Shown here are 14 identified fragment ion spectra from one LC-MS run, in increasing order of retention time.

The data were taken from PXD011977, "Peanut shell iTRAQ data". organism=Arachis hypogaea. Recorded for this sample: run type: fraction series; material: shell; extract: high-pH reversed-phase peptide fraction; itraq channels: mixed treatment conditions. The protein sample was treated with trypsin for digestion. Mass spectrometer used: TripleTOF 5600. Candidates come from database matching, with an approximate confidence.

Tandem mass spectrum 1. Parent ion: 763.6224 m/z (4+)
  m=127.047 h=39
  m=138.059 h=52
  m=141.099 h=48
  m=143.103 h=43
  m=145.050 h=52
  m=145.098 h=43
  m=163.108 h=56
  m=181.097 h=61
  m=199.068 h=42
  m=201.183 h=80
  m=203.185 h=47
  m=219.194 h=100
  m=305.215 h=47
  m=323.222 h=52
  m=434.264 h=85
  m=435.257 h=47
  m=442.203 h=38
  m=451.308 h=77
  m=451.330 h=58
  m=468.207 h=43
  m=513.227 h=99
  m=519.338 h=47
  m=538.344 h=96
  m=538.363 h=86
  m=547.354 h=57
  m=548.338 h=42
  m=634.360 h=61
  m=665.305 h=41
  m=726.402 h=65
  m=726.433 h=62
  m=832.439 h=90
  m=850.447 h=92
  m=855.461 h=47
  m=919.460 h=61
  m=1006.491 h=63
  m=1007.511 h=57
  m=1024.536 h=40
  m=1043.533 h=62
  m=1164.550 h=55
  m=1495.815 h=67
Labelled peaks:
- 451.308: y1 +K[+304.2054]
- 538.344: y2 +S
- 726.433: y4 +ST
- 855.461: y5 +E
- 1043.533: y7 +ST
- 434.264: b1 +[+304.2054]-E
- 634.360: b3 +LS
- 850.447: b5 +ES
- 832.439: b5-18
- 919.460: b6-18
- 1006.491: b7-18
- 1164.550: b9-18
- 519.338: a2
- 513.227: internal PTENA
Peptide candidates:
- [+304.2054]-ELSESSSASENAPTENASTESTSK[+304.2054], highly likely
Bonds covered: 8 of 23
From protein: E3 ubiquitin-protein ligase (Ahy_A04g019817, A0A445DGL9)
Location: 1382-1405
Neutral mass: 3050.460 Da
Order taken from the database: L2-S3, E4-S5, S6-A17, S18-T19, S21-T22

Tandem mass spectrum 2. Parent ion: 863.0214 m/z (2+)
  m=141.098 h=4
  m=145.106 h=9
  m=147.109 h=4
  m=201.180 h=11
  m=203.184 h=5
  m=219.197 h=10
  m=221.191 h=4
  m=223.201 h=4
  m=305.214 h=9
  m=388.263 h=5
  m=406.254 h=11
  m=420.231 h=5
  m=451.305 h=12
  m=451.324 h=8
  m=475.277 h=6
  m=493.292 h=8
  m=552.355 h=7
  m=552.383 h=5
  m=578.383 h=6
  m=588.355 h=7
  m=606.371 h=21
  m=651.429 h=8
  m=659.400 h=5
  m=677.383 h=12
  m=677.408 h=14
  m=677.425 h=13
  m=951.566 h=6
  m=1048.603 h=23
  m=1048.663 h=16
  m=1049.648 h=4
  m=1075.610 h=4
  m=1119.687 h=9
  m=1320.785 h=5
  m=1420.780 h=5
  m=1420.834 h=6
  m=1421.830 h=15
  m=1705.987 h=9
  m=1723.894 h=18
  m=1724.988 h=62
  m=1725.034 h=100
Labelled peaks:
- 451.324: y1 +K[+304.2054]
- 552.355: y2 +T
- 651.429: y3 +V
- 951.566: y7
- 1048.603: y8 +P
- 1119.687: y9 +A
- 406.254: b1 +[+304.2054]-T
- 493.292: b2 +S
- 606.371: b3 +L
- 677.408: b4 +A
- 475.277: b2-18
- 588.355: b3-18
- 659.400: b4-18
- 578.383: a3
Peptide candidates:
- [+304.2054]-TSLAPGSGVVTK[+304.2054], almost certain
Bonds covered: 8 of 11
Neutral mass: 1724.028 Da
Order taken from the database: G6-V9

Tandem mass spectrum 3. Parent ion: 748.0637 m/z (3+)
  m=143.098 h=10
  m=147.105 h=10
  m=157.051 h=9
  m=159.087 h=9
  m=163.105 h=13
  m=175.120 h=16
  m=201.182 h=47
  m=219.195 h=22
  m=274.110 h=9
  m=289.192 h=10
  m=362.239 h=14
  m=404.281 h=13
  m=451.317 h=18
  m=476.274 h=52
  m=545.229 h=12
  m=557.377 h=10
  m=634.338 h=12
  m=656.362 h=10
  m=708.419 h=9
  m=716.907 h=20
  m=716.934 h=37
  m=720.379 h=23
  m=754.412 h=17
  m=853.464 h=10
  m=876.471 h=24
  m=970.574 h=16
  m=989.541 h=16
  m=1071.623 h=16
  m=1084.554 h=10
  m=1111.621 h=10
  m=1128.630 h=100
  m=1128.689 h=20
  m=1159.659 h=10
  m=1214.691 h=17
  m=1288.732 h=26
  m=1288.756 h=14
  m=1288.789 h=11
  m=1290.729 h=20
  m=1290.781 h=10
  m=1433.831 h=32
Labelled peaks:
- 451.317: y1 +K[+304.2054]
- 754.412: y4 +STD
- 362.239: b1 +[+304.2054]-G
- 476.274: b2 +N
- 720.379: b4 +PM[+15.9949]
- 656.362: b4-64
Peptide candidates:
- [+304.2054]-GNPM[+15.9949]WNQLQVSTDK[+304.2054], highly likely
Bonds covered: 5 of 13
Neutral mass: 2241.169 Da
Order taken from the database: P3-M4, W5-V10, S11-D13

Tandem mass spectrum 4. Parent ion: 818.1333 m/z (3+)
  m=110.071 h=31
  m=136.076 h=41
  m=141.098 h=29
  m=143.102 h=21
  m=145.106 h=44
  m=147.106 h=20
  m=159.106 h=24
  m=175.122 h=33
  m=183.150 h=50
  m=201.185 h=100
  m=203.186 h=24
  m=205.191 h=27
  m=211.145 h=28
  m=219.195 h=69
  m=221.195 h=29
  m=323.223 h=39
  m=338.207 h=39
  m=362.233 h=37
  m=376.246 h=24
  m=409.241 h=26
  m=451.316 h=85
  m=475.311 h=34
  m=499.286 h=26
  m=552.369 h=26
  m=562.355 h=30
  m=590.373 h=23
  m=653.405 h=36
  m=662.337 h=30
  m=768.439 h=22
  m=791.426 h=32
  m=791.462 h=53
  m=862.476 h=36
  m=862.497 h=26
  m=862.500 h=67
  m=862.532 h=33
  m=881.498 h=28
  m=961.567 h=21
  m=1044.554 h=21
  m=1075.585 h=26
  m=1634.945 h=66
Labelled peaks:
- 451.316: y1 +K[+304.2054]
- 552.369: y2 +T
- 653.405: y3 +T
- 768.439: y4 +D
- 362.233: b1 +[+304.2054]-G
- 475.311: b2 +I
- 562.355: b3 +S
- 791.462: b5 +TQ
- 862.497: b6 +A
- 961.567: b7 +V
- 1075.585: b8 +N
Peptide candidates:
- [+304.2054]-GISTQAVNANTPILDTTK[+304.2054], almost certain
Bonds covered: 11 of 17
Neutral mass: 2451.378 Da
Order taken from the database: T4-Q5, A9-L14

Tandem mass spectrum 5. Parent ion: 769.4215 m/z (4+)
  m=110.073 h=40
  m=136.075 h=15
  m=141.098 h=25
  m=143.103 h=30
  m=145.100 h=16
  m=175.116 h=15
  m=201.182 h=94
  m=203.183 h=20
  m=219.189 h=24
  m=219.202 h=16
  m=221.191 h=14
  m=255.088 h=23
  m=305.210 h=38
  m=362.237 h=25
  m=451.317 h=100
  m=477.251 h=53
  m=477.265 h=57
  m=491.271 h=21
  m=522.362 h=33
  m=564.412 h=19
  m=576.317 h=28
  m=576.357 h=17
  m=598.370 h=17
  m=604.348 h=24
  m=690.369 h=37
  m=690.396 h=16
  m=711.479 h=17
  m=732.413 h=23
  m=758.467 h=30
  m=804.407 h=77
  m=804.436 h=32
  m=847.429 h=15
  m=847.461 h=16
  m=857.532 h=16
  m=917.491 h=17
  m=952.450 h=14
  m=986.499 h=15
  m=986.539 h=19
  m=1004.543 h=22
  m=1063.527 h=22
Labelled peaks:
- 451.317: y1 +K[+304.2054]
- 522.362: y2 +A
- 362.237: b1 +[+304.2054]-G
- 477.265: b2 +D
- 690.369: b4 +VN
- 804.407: b5 +N
- 917.491: b6 +I
- 1004.543: b7 +S
- 986.539: b7-18
- 110.073: immonium H
Peptide candidates:
- [+304.2054]-GDVNNISIGSGTNIQDNTLVHVAK[+304.2054], highly likely
Bonds covered: 8 of 23
Neutral mass: 3073.657 Da
Order taken from the database: V3-N4, I8-V22

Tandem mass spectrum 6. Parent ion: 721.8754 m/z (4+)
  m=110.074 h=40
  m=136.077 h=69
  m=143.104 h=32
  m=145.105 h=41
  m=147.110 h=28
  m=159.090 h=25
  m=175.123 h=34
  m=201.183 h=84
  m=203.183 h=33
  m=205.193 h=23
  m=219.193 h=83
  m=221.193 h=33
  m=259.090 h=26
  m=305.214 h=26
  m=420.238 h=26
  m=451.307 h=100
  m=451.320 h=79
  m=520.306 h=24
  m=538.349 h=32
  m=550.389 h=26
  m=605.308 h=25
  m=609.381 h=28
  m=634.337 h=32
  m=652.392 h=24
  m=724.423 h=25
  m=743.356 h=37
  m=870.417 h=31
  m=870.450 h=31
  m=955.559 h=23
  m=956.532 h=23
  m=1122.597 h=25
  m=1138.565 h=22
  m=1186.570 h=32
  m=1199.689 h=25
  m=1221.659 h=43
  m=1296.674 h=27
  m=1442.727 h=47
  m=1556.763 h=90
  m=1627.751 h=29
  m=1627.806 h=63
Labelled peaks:
- 451.320: y1 +K[+304.2054]
- 538.349: y2 +S
- 609.381: y3 +A
- 724.423: y4 +D
- 1186.570: b8
- 743.356: b11^2 +VAE
- 1556.763: b12 +A
- 1627.806: b13 +A
- 1138.565: b19^2
- 110.074: immonium H
- 136.077: immonium Y
- 305.214: tag ion
Peptide candidates:
- [+304.2054]-GTNLM[+15.9949]PHDVAEAALYLGSDASK[+304.2054], highly likely
Bonds covered: 8 of 21
Neutral mass: 2883.472 Da
Order taken from the database: G1-D8, V9-E11, L14-S18

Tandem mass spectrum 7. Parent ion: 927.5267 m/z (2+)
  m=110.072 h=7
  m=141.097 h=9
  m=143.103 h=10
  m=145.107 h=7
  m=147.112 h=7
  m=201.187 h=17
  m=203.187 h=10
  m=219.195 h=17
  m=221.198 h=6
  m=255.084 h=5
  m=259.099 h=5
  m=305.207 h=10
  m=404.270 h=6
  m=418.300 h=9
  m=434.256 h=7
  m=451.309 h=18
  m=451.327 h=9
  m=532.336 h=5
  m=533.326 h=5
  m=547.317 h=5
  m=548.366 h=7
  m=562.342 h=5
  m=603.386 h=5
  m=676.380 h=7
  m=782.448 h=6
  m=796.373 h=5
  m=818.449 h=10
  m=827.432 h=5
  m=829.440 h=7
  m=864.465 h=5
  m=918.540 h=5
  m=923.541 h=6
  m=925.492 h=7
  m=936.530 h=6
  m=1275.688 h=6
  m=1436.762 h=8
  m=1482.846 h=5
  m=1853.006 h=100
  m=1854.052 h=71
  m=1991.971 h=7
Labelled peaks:
- 451.327: y1 +K[+304.2054]
- 1436.762: y9
- 418.300: b1 +[+304.2054]-I
- 676.380: b3 +EE
- 1275.688: b8
- 562.342: y2-17
- 918.540: precursor-18^2
- 1854.052: precursor
Peptide candidates:
- [+304.2054]-IEELQMNLQK[+304.2054], highly likely
Bonds covered: 4 of 9
Neutral mass: 1853.039 Da
Order taken from the database: L4-L8

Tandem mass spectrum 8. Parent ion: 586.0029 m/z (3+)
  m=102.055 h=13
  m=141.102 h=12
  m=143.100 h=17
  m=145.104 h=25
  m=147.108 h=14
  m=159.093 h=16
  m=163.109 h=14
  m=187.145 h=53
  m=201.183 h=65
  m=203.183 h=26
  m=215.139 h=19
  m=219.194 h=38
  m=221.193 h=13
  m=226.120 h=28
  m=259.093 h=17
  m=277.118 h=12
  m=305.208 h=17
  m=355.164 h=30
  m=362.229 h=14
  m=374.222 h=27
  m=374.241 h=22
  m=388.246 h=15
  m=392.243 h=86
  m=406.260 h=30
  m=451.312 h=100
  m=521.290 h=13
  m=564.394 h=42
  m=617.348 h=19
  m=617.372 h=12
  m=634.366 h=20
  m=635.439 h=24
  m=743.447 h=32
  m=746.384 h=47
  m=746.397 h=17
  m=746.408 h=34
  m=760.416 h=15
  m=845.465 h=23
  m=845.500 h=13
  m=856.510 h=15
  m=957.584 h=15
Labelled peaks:
- 451.312: y1 +K[+304.2054]
- 564.394: y2 +L
- 635.439: y3 +A
- 634.366: y8^2
- 392.243: b1 +[+304.2054]-S
- 617.348: b3 +PQ
- 746.397: b4 +E
- 845.465: b5 +V
- 102.055: immonium E
Peptide candidates:
- [+304.2054]-SPQEVFEALK[+304.2054], almost certain
Bonds covered: 8 of 9
Neutral mass: 1754.987 Da
Order taken from the database: F6-E7

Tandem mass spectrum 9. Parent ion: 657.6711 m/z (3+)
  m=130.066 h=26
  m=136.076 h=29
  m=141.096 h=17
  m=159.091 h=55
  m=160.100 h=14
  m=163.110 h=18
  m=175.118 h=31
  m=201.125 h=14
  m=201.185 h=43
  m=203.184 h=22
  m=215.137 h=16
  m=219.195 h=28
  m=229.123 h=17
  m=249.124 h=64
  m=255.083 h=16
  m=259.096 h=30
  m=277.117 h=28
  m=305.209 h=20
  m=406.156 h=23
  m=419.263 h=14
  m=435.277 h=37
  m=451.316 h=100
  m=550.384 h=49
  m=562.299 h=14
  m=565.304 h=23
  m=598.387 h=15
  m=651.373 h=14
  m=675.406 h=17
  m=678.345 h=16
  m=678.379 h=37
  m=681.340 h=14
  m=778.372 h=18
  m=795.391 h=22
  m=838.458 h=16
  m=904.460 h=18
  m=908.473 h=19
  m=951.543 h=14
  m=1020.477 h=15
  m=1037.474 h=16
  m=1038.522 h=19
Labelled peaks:
- 175.118: y1 +R
- 1020.477: y9
- 838.458: b4
- 951.543: b5 +L
- 136.076: immonium Y
- 159.091: immonium W
Peptide candidates:
- [+304.2054]-QELYLWDSVAESAR, highly likely
Bonds covered: 3 of 13
Neutral mass: 1969.991 Da
Order taken from the database: Q1-Y4, W6-A13

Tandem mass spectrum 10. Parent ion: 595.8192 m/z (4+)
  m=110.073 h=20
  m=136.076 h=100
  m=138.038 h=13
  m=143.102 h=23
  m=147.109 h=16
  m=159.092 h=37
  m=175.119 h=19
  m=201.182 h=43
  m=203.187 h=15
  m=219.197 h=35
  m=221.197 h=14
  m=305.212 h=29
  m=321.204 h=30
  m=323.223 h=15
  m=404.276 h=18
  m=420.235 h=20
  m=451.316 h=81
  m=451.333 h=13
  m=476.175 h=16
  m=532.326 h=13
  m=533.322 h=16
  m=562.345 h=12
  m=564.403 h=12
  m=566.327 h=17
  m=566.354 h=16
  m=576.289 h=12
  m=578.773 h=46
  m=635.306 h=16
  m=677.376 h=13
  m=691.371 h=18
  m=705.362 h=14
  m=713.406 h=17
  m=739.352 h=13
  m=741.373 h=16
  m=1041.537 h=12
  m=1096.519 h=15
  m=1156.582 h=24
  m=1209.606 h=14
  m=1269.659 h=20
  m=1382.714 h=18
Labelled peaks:
- 451.316: y1 +K[+304.2054]
- 566.354: y2 +D
- 713.406: y3 +F
- 705.362: b4
- 1041.537: b7 +AHQ
- 578.773: b8^2 +D
- 1269.659: b9 +L
- 1382.714: b10 +L
- 677.376: a4
- 110.073: immonium H
- 159.092: immonium W
- 305.212: tag ion
Peptide candidates:
- [+304.2054]-AAEEAHQDLLVWFDK[+304.2054], almost certain
Bonds covered: 8 of 14
Neutral mass: 2379.248 Da
Order taken from the database: A1-E4, A5-Q7, V11-W12

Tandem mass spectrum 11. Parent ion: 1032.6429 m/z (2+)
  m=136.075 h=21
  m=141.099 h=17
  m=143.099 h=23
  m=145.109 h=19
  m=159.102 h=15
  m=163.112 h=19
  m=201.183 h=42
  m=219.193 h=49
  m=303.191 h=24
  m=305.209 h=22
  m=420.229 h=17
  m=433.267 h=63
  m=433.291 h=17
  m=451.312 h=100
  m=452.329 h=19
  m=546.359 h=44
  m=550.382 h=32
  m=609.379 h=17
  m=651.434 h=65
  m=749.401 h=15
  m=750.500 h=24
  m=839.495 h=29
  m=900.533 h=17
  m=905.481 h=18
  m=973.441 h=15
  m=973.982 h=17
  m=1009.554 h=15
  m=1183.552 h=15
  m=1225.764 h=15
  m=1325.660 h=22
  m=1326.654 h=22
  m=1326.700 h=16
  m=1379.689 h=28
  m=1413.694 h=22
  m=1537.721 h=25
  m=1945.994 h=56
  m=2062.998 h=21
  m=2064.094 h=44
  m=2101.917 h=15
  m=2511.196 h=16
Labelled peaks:
- 451.312: y1 +K[+304.2054]
- 839.495: y5
- 433.267: b1 +[+304.2054]-Q
- 546.359: b2 +L
- 900.533: b6
- 1225.764: b9 +LLV
- 305.209: tag ion
Peptide candidates:
- [+304.2054]-QLPSGLLLVSGPFK[+304.2054], highly likely
Bonds covered: 5 of 13
Neutral mass: 2063.271 Da
Order taken from the database: P3-L6, L7-V9, S10-F13

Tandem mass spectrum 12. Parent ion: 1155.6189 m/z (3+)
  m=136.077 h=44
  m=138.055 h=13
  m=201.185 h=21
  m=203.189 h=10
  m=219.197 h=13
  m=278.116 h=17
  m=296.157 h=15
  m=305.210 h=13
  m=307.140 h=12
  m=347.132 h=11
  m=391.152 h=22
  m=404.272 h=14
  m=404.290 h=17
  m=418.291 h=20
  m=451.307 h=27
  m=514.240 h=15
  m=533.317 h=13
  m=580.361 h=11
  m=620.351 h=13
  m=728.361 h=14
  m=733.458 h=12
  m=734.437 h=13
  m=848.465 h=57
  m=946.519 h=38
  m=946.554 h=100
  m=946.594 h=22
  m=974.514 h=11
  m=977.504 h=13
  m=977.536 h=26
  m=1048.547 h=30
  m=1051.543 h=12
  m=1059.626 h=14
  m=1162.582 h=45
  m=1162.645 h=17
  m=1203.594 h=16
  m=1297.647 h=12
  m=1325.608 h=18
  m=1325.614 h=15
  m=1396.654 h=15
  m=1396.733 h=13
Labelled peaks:
- 451.307: y1 +K[+304.2054]
- 580.361: y2 +E
- 946.554: y6
- 1059.626: y7 +L
- 404.272: b1 +[+304.2054]-V
- 533.317: b2 +E
- 620.351: b3 +S
- 848.465: b5 +ID
- 977.504: b6 +E
- 1048.547: b7 +A
- 1162.582: b8 +N
- 734.437: y4-18
- 296.157: internal PPT
- 136.077: immonium Y
- 305.210: tag ion
Peptide candidates:
- [+304.2054]-VESIDEANYAYNYSVVGGVALPPTAEK[+304.2054], highly likely
Bonds covered: 11 of 26
Neutral mass: 3463.835 Da
Order taken from the database: I4-D5, Y9-A20, P22-A25

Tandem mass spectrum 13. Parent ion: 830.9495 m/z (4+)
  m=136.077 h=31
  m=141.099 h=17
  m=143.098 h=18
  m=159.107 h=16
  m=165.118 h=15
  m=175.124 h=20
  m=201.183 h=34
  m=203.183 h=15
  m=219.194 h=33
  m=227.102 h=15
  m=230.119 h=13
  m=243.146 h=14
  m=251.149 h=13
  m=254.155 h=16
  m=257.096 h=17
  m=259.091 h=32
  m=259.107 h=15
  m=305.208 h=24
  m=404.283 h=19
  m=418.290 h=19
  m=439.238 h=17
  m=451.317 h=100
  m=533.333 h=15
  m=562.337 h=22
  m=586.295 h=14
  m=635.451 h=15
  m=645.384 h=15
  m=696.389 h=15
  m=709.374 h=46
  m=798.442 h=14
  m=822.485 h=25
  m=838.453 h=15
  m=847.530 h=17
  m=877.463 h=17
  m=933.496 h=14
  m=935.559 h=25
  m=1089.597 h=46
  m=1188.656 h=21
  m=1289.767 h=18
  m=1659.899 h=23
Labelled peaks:
- 451.317: y1 +K[+304.2054]
- 635.451: y3 +AL
- 404.283: b1 +[+304.2054]-V
- 709.374: b4 +TGM[+15.9949]
- 822.485: b5 +L
- 935.559: b6 +L
Peptide candidates:
- [+304.2054]-VTGM[+15.9949]LLEMDQTEVLHLLESPEALK[+304.2054], highly likely
Bonds covered: 6 of 23
From protein: Polyadenylate-binding protein (Ahy_B10g103251, A0A444X3D0)
Location: 592-615
Neutral mass: 3319.769 Da
Order taken from the database: T2-M4, E7-E21, A22-L23

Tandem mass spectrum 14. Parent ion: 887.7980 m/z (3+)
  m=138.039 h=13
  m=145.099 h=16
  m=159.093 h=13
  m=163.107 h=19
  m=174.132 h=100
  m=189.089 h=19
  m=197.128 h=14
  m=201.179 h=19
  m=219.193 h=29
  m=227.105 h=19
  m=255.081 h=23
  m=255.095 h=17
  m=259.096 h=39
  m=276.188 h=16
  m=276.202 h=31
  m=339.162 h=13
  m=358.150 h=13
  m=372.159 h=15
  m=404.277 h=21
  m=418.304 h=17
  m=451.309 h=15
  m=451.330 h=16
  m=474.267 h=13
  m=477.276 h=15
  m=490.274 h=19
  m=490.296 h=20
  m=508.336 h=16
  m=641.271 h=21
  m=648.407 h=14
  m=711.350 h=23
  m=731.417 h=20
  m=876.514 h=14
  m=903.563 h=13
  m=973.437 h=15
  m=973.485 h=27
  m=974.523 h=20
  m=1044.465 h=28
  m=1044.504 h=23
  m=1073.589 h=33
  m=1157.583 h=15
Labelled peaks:
- 490.274: y4
- 731.417: y6 +QL
- 974.523: y8 +NE
- 1073.589: y9 +V
- 711.350: b4
- 1044.504: b7 +FDA
- 1157.583: b8 +L
Peptide candidates:
- [+304.2054]-GDFSFDALFGNLVNEQLPAFR, highly likely
Bonds covered: 7 of 20
Neutral mass: 2660.372 Da
Order taken from the database: G1-S4, F5-A7, F9-L12, N14-E15, Q16-L17, P18-R21